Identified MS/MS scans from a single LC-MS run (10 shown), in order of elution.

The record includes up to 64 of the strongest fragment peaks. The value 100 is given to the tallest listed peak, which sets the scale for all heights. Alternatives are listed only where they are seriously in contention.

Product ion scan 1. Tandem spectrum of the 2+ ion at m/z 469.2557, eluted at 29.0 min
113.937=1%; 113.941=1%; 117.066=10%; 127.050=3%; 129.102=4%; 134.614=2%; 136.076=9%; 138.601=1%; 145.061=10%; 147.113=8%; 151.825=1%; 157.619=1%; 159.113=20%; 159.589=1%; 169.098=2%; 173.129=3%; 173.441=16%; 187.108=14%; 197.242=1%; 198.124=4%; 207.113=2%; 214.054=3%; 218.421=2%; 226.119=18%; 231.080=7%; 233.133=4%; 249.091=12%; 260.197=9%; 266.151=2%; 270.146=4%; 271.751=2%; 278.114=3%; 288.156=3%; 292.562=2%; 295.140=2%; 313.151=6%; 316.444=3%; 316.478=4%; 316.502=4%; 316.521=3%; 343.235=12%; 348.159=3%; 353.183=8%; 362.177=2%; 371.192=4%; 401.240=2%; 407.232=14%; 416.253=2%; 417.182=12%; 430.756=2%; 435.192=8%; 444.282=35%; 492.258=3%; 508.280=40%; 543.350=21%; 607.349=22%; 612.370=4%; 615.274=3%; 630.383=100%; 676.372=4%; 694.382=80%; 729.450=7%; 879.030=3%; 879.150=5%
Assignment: GSVSVTM(+15.99)IK, firm
PTMs: oxidation on M7
Error: +1.9 ppm
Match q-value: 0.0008
Residues the ladder does not order: G1-S2
Ions assigned: a2 at 117.07, b2-H2O at 127.05, y1-H2O at 129.10, b2 at 145.06, y1 at 147.11, b3-H2O at 226.12, y2 at 260.20, int SVT-H2O at 270.15, int SVT at 288.16, b4-H2O at 313.15, y3-CH4SO at 343.24, int VTM(+15.99) at 348.16, int TM(+15.99)I at 362.18, y3 at 407.23, int SVTM(+15.99) at 435.19, y4-CH4SO at 444.28, y4 at 508.28, y5-CH4SO at 543.35, y5 at 607.35, y6-CH4SO at 630.38, y6-H2O at 676.37, y6 at 694.38, y7-CH4SO at 729.45

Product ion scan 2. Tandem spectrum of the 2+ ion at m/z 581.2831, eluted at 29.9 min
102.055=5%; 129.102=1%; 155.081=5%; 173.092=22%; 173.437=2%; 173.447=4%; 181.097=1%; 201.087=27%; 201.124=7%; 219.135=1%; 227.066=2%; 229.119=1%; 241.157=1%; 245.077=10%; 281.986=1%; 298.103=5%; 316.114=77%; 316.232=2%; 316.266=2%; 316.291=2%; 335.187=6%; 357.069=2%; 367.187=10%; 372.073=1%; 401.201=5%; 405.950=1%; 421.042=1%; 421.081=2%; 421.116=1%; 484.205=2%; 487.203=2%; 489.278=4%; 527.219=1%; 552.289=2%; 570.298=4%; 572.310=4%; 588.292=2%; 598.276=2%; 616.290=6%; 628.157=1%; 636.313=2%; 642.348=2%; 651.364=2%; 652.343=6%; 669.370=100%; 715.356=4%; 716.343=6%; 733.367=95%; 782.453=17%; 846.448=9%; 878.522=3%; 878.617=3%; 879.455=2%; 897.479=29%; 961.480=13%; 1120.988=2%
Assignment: AEDLPM(+15.99)RNTV, firm
PTMs: oxidation on M6
Error: +1.8 ppm
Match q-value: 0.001
Residues the ladder does not order: A1-E2, R7-N8, T9-V10
Ions assigned: imm. E at 102.06, a2 at 173.09, b2 at 201.09, y2-H2O at 201.12, y2 at 219.14, int ED-H2O at 227.07, int DL at 229.12, int ED at 245.08, b3-H2O at 298.10, b3 at 316.11, y6-CH4SO 2+ at 335.19, y6 2+ at 367.19, y4 at 489.28, int PM(+15.99)RNT at 616.29, y5 at 636.31, y6-CH4SO at 669.37, y6-H2O at 715.36, y6-NH3 at 716.34, y6 at 733.37, y7-CH4SO at 782.45, y7 at 846.45, y8-CH4SO at 897.48, y8 at 961.48

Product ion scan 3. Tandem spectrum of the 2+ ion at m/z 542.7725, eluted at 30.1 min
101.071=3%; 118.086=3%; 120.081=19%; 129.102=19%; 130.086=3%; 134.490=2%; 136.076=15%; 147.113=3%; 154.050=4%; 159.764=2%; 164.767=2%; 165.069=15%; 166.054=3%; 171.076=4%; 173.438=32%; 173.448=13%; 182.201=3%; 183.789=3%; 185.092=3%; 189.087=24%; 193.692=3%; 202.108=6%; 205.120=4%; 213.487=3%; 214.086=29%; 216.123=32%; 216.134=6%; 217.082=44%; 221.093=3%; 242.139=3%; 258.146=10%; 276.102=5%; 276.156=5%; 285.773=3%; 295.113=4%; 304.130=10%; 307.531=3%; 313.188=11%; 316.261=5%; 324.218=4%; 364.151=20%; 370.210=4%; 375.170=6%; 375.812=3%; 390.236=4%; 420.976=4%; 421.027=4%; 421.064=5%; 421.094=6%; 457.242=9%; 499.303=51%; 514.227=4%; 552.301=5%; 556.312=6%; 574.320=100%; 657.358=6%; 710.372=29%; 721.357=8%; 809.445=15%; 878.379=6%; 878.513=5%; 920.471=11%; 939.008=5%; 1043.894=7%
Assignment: M(+15.99)QVGTYIEK, firm
PTMs: oxidation on M1
Error: +3.1 ppm
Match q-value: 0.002
Residues the ladder does not order: M1-Q2, G4-T5, Y6-I7
Ions assigned: imm. Q at 101.07, y1-H2O at 129.10, y1-NH3 at 130.09, imm. Y at 136.08, y1 at 147.11, y2-H2O at 258.15, b2 at 276.10, y2 at 276.16, b3 at 375.17, y4 at 552.30, y6 at 710.37, y7 at 809.45, y8-NH3 at 920.47
Probable co-eluting peptide: SEFM(+15.99)PSKGSV/2 at m/z 542.75, with y1 at 118.09, y2 at 205.12, b2 at 217.08, b3 at 364.15, y4 at 390.24, y6 at 574.32, y7 at 721.36

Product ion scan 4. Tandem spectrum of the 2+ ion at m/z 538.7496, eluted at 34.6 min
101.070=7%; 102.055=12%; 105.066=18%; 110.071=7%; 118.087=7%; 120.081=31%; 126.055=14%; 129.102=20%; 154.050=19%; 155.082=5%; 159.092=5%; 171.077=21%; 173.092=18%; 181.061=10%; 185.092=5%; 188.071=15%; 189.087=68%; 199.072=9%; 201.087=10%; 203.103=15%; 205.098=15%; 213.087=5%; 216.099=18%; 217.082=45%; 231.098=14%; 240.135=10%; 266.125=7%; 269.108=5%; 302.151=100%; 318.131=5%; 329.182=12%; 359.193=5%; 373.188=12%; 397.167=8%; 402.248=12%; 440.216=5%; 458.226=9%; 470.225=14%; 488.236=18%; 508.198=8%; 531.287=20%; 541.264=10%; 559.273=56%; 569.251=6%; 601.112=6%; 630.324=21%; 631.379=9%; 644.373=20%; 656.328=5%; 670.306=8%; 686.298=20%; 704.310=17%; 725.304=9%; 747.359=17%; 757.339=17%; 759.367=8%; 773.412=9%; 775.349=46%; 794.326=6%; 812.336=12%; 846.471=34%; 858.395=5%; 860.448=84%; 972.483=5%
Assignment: SETEKEAPW, firm
PTMs: none
Error: +2.3 ppm
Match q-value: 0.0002
Residues the ladder does not order: S1-E2, K5-E6
Ions assigned: imm. E at 102.06, imm. W at 159.09, a2 at 189.09, b2-H2O at 199.07, y1 at 205.10, b2 at 217.08, y2 at 302.15, b3 at 318.13, int KEA at 329.18, int TEK at 359.19, y3 at 373.19, int EKEA at 458.23, int ETEK at 488.24, y5 at 630.32, b6-H2O at 686.30, b6 at 704.31, a7 at 747.36, b7-H2O at 757.34, y6 at 759.37, b7 at 775.35
Probable co-eluting peptide: SQSELENRL/2 at m/z 538.27, with b2 at 216.10, y3 at 402.25, y4 at 531.29, y5 at 644.37, y6 at 773.41, y7 at 860.45

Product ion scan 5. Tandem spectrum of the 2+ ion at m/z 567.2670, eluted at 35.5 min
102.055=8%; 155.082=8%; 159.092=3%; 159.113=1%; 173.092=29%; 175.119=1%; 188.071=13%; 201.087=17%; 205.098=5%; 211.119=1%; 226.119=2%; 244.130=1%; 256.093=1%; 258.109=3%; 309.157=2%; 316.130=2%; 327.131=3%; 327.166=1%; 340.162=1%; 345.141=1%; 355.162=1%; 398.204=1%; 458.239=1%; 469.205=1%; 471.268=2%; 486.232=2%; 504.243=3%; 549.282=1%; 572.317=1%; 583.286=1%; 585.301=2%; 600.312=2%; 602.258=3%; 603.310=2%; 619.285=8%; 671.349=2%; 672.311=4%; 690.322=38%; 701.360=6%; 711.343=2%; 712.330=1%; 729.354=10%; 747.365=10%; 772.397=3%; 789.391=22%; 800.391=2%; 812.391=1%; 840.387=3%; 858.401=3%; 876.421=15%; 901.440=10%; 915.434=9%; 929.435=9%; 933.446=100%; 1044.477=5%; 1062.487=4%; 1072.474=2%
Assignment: AEGSVAREEW, firm
PTMs: none
Error: +4.0 ppm
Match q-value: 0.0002
Residues the ladder does not order: none
Ions assigned: imm. E at 102.06, imm. W at 159.09, a2 at 173.09, b2 at 201.09, y1 at 205.10, int GSV-H2O at 226.12, int GSV at 244.13, b3 at 258.11, y2-H2O at 316.13, b4-H2O at 327.13, b4 at 345.14, int AREE at 486.23, y4-NH3 at 602.26, y4 at 619.29, b7 at 671.35, y5-H2O at 672.31, y5 at 690.32, a8 at 772.40, y6 at 789.39, b8 at 800.39, y7 at 876.42, a9 at 901.44, y8-H2O at 915.43, b9 at 929.44, y8 at 933.45, y9-H2O at 1044.48, y9 at 1062.49

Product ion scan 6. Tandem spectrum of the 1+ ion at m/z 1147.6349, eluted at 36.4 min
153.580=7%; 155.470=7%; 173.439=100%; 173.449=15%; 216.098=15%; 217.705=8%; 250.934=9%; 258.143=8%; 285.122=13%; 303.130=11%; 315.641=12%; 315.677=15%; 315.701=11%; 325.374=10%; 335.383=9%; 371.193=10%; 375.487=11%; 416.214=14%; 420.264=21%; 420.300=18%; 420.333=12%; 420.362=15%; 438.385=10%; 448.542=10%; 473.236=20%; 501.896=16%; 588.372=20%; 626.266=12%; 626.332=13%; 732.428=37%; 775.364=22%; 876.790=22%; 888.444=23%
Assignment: SSQIGSSQLLK, firm
PTMs: none
Error: +2.8 ppm
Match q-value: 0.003
Residues the ladder does not order: S1-Q3, S7-Q8, L10-K11
Ions assigned: int IGS at 258.14, b3 at 303.13, b4 at 416.21, b5 at 473.24, y5 at 588.37, y7 at 732.43, b8 at 775.36, b9 at 888.44

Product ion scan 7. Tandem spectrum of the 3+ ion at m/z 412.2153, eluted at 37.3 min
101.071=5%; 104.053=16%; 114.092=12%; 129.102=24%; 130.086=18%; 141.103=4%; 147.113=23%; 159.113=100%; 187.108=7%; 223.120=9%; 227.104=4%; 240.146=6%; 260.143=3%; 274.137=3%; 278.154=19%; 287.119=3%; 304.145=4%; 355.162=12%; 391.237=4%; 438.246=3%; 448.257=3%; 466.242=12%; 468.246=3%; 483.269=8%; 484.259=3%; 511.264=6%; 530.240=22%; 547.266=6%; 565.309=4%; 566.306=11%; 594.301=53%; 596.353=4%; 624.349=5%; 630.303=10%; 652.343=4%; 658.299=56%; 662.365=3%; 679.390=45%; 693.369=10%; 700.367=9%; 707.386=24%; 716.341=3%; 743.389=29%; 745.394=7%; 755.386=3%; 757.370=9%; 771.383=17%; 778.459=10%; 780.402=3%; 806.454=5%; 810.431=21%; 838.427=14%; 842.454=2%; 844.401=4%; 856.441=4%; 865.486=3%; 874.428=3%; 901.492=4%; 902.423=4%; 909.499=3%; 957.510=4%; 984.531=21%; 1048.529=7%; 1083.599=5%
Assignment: SVM(+15.99)RPEQIMK, firm
PTMs: oxidation on M3
Error: +2.5 ppm
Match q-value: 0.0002
Residues the ladder does not order: S1-V2, P5-E6
Ions assigned: imm. Q at 101.07, imm. M at 104.05, y1-H2O at 129.10, y1-NH3 at 130.09, y1 at 147.11, a2 at 159.11, b2 at 187.11, y2-H2O at 260.14, y2 at 278.15, int PEQ at 355.16, y3 at 391.24, int PEQI at 468.25, int RPEQ at 511.26, int M(+15.99)RPE at 530.24, b6-CH4SO at 652.34, b6 at 716.34, y6 at 745.39, b7-CH4SO at 780.40, b7 at 844.40, y7 at 901.49, y8-CH4SO at 984.53, y8 at 1048.53, y9-CH4SO at 1083.60

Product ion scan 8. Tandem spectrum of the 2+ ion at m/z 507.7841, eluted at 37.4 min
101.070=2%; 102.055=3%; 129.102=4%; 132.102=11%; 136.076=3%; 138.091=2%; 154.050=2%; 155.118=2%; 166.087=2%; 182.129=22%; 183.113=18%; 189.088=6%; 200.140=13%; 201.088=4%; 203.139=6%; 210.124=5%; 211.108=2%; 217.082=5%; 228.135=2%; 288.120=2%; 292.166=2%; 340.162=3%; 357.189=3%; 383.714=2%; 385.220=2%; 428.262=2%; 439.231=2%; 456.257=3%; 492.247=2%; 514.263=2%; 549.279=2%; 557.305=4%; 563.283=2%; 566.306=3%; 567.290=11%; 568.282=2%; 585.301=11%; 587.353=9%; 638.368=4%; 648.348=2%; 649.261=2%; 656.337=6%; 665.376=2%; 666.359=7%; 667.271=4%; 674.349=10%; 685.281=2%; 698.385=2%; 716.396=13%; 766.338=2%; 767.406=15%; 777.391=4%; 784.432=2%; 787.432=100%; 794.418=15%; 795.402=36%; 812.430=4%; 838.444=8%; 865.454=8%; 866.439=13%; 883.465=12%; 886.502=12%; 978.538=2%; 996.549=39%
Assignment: QVAERVEAL, firm
PTMs: none
Error: +3.0 ppm
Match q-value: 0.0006
Residues the ladder does not order: R5-E7
Ions assigned: a1 at 101.07, imm. E at 102.06, y1 at 132.10, a2 at 200.14, int AE at 201.09, y2 at 203.14, b2-H2O at 210.12, b2-NH3 at 211.11, b2 at 228.14, int AER at 357.19, int ERV at 385.22, int VAER at 456.26, int ERVE at 514.26, b5-H2O at 566.31, b5-NH3 at 567.29, y5 at 587.35, b6-H2O at 665.38, b6-NH3 at 666.36, y6-H2O at 698.39, y6 at 716.40, a7 at 784.43, y7 at 787.43, b7-H2O at 794.42, b7-NH3 at 795.40, b7 at 812.43, b8-H2O at 865.45, b8-NH3 at 866.44, b8 at 883.47, y8 at 886.50

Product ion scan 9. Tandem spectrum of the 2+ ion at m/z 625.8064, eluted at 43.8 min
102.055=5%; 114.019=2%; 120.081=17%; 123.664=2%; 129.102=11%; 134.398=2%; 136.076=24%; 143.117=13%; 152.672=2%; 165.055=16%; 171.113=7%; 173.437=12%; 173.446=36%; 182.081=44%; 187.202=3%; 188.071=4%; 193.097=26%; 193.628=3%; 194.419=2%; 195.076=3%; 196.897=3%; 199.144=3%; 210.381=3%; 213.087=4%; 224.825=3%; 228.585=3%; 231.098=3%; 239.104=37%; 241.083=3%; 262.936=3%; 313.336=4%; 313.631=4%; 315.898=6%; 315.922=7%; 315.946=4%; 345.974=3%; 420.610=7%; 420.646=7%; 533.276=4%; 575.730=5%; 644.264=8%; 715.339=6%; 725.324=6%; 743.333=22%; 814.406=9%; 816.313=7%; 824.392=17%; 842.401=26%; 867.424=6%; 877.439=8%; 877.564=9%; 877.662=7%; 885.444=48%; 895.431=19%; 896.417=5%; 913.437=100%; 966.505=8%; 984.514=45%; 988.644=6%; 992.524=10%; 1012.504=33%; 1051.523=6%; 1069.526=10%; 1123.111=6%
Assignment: EENDRVVAVGY, firm
PTMs: none
Error: +3.5 ppm
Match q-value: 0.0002
Residues the ladder does not order: N3-R5
Ions assigned: a1 at 102.06, imm. Y at 136.08, int VA-CO at 143.12, int VA at 171.11, y1 at 182.08, int VV at 199.14, a2 at 231.10, y2 at 239.10, b2-H2O at 241.08, b5-H2O 2+ at 313.63, b5 at 644.26, a6 at 715.34, b6-H2O at 725.32, b6 at 743.33, a7 at 814.41, b7-H2O at 824.39, b7 at 842.40, a8 at 885.44, b8-H2O at 895.43, b8-NH3 at 896.42, b8 at 913.44, a9 at 984.51, y9 at 992.52, b9 at 1012.50, b10-H2O at 1051.52, b10 at 1069.53

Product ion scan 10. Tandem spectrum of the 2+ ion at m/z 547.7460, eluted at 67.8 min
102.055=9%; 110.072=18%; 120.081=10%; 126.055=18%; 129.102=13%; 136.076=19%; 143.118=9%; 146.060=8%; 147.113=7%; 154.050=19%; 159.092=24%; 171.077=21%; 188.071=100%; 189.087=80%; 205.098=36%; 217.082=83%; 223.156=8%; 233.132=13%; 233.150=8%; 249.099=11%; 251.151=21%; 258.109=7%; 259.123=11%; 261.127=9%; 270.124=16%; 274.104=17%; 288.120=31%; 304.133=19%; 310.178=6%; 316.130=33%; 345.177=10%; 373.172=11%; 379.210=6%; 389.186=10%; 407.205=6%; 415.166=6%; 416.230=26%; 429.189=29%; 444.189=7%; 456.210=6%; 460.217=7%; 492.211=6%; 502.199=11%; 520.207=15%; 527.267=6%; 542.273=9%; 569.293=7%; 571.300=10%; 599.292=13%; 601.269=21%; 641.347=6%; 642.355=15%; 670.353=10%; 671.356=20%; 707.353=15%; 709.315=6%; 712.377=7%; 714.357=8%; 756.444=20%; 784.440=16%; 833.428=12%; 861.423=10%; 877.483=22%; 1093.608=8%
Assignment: SEGVM(+15.99)IQEW, firm
PTMs: oxidation on M5
Error: +2.2 ppm
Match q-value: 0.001
Residues the ladder does not order: S1-E2, I6-E8
Ions assigned: imm. E at 102.06, imm. W at 159.09, a2 at 189.09, y1 at 205.10, b2 at 217.08, b3 at 274.10, int GVM(+15.99) at 304.13, y2-H2O at 316.13, a4 at 345.18, b4 at 373.17, int M(+15.99)IQ at 389.19, y3-H2O at 444.19, b5-CH4SO at 456.21, a5 at 492.21, b5-H2O at 502.20, b5 at 520.21, b6-CH4SO at 569.29

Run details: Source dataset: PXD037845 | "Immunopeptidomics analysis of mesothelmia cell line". The sample was obtained from Homo sapiens. Measurement was carried out with no protease digestion. MS/MS acquired on Orbitrap Fusion.